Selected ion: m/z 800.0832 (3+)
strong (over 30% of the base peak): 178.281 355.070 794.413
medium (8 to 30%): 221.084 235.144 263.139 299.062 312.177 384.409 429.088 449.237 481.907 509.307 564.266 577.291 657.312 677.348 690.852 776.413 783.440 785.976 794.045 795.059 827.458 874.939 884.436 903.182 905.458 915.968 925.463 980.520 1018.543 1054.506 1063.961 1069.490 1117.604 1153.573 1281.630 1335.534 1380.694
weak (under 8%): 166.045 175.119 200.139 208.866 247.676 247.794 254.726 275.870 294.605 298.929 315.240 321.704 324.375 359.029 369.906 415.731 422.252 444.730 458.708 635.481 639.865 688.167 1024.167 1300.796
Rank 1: [-17.0265]-QQSIKDIEEVQVLEVIDHHR
Estimated probability: 0.99
Other possibilities: none close
PTMs: cyclisation to pyroglutamate on the N-terminus; Precursor mass error: -0.4 ppm; Backbone bonds with an ion: 13 of 19; Organism: Bacillus subtilis; Measured neutral mass: 2397.228 Da; Order taken from the database: Q1-K5, D6-E8
Marked peaks: 175.119 [y1], 312.177 [y2], 449.237 [y3], 564.266 [y4], 677.348 [y5], 776.413 [y6], 905.458 [y7], 1018.543 [y8], 1117.604 [y9], 915.968 [y15^2], 925.463 [b8], 1054.506 [b9], 1153.573 [b10], 577.291 [b10^2], 1281.630 [b11], 1380.694 [b12], 690.852 [b12^2], 794.413 [prec-17^3]

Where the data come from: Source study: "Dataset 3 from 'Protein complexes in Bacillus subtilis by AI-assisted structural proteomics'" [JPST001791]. The biological material was derived from Bacillus subtilis subsp. subtilis str. 168. In-cell crosslinking mass spectrometry with the cleavable crosslinker DSSO was used to map protein-protein interactions in Bacillus subtilis. For this dataset the soluble proteome of crosslinked cells was separated by protein size exclusion chromatography into pools, each digested, with crosslinked peptides enriched and fractionated by cation exchange and peptide size exclusion chromatography before LC-MS; results were used to validate AlphaFold-Multimer models. Sample details: strain: 168; material: cells, soluble proteome; treatment: in-cell crosslinking with DSSO; extract: crosslinked peptides enriched by cation exchange and size exclusion chromatography. Digested with trypsin. For these measurements the instrument was Orbitrap Fusion Lumos.